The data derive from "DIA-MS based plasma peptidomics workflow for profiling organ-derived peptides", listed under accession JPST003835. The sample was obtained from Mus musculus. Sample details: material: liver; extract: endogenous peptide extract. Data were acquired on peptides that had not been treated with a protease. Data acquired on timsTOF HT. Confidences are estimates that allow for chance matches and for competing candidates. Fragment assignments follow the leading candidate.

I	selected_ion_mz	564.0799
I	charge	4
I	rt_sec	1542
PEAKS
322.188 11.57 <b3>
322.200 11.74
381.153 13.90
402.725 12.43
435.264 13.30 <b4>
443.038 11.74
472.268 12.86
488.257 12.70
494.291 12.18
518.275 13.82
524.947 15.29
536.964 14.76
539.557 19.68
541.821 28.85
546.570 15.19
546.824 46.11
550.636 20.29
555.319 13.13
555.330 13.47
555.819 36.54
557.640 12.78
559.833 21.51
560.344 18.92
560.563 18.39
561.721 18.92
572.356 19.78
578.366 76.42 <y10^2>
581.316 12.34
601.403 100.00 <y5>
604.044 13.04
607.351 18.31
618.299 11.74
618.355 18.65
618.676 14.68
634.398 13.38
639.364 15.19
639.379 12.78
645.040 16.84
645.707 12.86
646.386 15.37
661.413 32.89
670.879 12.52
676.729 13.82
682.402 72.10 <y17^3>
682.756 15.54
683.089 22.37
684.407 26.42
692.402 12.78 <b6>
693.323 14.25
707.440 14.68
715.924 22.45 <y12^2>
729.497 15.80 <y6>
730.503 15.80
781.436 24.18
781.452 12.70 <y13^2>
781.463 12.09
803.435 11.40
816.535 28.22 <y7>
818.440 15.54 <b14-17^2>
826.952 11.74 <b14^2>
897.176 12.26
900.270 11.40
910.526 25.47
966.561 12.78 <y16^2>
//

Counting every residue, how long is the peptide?
19 residues.

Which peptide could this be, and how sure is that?
AHLIEKMFQPKNSKSLLLR [firm]

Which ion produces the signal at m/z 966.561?
It is y16^2 at m/z 966.561: the last 16 residues (IEKMFQPKNSKSLLLR), charge 2+.

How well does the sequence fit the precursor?
m/z (calc) = 564.0780; error = +3.4 ppm.

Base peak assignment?
Ion: y5. m/z: 601.403. Corresponds to the last 5 residues (SLLLR), charge 1+.

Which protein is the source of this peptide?
Methylmalonyl-CoA mutase, mitochondrial (Mmut, P16332), residues 328 to 346.